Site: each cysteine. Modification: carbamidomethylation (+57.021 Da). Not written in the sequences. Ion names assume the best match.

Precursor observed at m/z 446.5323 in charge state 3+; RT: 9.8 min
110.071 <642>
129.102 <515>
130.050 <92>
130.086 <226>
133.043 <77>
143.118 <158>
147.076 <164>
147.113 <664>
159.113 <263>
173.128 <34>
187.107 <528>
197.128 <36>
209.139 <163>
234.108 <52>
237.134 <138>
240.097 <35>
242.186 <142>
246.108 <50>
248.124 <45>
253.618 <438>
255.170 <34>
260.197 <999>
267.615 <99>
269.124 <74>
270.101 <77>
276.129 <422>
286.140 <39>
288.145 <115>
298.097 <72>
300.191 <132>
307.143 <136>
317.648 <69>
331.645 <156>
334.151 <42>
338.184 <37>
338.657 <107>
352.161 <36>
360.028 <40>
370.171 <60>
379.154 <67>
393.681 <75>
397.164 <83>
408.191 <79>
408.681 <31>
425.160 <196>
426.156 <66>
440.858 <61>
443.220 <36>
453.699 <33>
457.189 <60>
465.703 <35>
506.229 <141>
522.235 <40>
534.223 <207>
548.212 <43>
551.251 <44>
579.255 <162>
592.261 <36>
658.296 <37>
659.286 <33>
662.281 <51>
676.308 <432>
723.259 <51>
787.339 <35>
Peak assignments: y1 at 147.11, y2 at 307.14, y3 at 408.19, y4 at 522.24, y5 at 579.26, y6 at 676.31, y6++ at 338.66, b2 at 237.13, b3 at 397.16, b4 at 534.22, b4++ at 267.62, b5 at 662.28, b5++ at 331.65, b7++ at 408.68, b8++ at 465.70, y1-H2O at 129.10, y1-NH3 at 130.09, y6-H2O at 658.30, y6-NH3 at 659.29, y7-NH3 at 787.34, y7-H2O++ at 393.68, b3-H2O at 379.15, b8-NH3++ at 457.19, a2 at 209.14, a4 at 506.23, p-NH3+++ at 440.86, int PGN at 269.12, int CH-CO at 270.10, int CH at 298.10, int PGNT at 370.17, int CHQ at 426.16, Imm-H at 110.07, Imm-C(cam) at 133.04
Assignment: HVCHQPGNTCK
Certainty: 0.99
Theoretical neutral mass: 1336.5765 Da
Mass error: -1.0 ppm
Share of listed intensity explained: 52%
Bond coverage: 9 of 10
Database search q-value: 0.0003
From protein: Synaptophysin (SYP, P20488)
Measured neutral mass: 1336.575 Da
Order not fixed by the main ion series: H1-V2

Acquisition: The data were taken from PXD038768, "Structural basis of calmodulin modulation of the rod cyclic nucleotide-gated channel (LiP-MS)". Source organism: Bos taurus. The sample: material: rod outer segment membranes. Proteolysis: trypsin. Tandem mass spectra were obtained on Orbitrap Exploris 480 by means of HCD fragmentation.